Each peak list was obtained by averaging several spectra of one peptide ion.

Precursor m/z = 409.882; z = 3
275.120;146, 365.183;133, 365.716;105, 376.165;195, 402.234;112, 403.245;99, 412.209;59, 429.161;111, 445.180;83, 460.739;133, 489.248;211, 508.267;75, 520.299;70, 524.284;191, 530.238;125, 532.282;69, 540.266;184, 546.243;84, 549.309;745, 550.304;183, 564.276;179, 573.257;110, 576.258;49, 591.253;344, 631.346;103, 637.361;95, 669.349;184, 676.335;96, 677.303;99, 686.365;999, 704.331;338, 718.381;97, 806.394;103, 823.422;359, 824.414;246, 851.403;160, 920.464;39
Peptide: THHSQLFMVK
Match probability: 0.90
Modifications: none
Share of listed intensity explained: 22%
Cleavages seen: 4 of 9
Order not fixed by the main ion series: T1-H3, S4-Q5, M8-K10
Fragment ions: 376.165 -> b3+, 445.180 -> b4-H2O+, 524.284 -> y4+, 591.253 -> b5+, 637.361 -> y5+, 676.335 -> a6+, 704.331 -> b6+, 851.403 -> b7+

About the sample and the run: The sample was obtained from Zea mays. The spectra were recorded with CID fragmentation.